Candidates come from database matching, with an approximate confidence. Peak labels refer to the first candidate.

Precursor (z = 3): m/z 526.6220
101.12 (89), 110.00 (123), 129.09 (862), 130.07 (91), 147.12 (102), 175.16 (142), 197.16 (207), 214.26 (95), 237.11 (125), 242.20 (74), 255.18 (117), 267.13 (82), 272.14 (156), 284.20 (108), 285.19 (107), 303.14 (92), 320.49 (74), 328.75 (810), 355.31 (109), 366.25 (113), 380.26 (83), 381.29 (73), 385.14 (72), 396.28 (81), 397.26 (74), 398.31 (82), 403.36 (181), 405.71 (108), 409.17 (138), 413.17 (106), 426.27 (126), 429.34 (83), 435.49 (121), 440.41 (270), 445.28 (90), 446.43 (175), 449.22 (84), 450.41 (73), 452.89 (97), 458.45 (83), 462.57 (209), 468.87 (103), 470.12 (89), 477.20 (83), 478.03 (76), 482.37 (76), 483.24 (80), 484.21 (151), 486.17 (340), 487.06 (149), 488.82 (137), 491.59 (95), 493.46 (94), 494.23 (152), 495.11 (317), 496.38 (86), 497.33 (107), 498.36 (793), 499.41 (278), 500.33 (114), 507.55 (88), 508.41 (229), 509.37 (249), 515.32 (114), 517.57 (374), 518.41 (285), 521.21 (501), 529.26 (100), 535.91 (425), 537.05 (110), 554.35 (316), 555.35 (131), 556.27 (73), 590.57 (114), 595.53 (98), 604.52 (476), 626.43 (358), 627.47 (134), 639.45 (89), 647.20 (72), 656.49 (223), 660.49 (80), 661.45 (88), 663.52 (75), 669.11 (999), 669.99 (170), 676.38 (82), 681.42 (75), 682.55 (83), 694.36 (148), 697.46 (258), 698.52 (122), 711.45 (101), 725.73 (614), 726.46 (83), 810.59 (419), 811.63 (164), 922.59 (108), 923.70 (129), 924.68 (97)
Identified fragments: a1 = 101.12, imm H = 110.00, y1 = 175.16, a2 = 214.26, b2 = 242.20, y2 = 272.14, y6 2+ = 328.75, y9 2+ = 486.17, b4 = 508.41, y10 2+ = 535.91, y11 2+ = 604.52, y6 = 656.49, y12 2+ = 669.11, y13 2+ = 725.73, b8 = 922.59
Interpretation: KIEHVTVDGGNRPR
Estimated confidence: 0.99
Calculated monoisotopic mass: 1576.8434 Da
Mass error: +0.5 ppm
Matched intensity: 27%
Backbone bonds with an ion: 8 of 13
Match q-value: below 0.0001
From protein: Peptidyl-prolyl cis-trans isomerase (TGME49_285760, A0A125YL73)
Protein positions: 187-200
Order not shown by the fragments: T6-D8, G9-R12

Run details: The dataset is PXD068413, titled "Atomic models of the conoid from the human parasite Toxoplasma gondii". Material from Toxoplasma gondii was analysed. Protease used: trypsin. Acquired on Orbitrap Eclipse. Fragments were measured at unit resolution, so match them within 0.5 m/z.